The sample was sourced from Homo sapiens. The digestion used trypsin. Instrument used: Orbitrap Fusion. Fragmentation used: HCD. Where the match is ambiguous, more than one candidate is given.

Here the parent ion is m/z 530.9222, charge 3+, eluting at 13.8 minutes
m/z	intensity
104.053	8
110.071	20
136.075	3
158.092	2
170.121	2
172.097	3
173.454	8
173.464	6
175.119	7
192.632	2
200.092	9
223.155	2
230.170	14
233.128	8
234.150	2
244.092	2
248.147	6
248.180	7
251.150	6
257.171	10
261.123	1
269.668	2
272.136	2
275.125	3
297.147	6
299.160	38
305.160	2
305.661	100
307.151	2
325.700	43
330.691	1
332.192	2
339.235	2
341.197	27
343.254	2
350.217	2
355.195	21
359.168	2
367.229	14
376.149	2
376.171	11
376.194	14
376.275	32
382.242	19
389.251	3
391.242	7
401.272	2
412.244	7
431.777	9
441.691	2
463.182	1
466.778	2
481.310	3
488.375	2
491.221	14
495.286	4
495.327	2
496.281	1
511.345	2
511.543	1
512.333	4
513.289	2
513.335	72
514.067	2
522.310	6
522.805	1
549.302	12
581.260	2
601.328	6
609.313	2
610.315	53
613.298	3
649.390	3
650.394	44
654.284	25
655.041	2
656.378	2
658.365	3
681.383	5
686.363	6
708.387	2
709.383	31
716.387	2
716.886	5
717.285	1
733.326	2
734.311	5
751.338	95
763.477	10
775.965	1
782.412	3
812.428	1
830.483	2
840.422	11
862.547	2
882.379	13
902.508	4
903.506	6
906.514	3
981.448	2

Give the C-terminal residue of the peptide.
That is arginine (R).

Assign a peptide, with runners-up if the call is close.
{"[+229.1629]-HQDVMPYDSNR": 0.99}

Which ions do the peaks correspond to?
y1 = 175.119 | y3 = 376.194 | y4 = 491.221 | y5 = 654.284 | y6 = 751.338 | y6++ = 376.171 | y7 = 882.379 | y7++ = 441.691 | y8 = 981.448 | b1 = 367.229 | b2 = 495.286 | b2++ = 248.147 | b3 = 610.315 | b3++ = 305.661 | b4 = 709.383 | b4++ = 355.195 | b5 = 840.422 | y1-NH3 = 158.092 | y2-NH3 = 272.136 | y3-NH3 = 359.168 | y6-H2O = 733.326 | y6-NH3 = 734.311 | b3-NH3++ = 297.147 | a1 = 339.235 | a4 = 681.383 | a5 = 812.428 | int. PY-CO = 233.128 | int. QD = 244.092 | int. PY = 261.123 | int. PYD = 376.149 | int. PYDS = 463.182 | imm M = 104.053 | imm H = 110.071 | imm Y = 136.075 | tag ion = 230.170

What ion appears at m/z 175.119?
The annotation at m/z 175.119 is y1, which stands for the last residue (R), charge 1+.

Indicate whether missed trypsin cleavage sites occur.
No missed cleavages.

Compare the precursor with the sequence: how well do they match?
m/z (calc) = 530.9226; error = -0.7 ppm.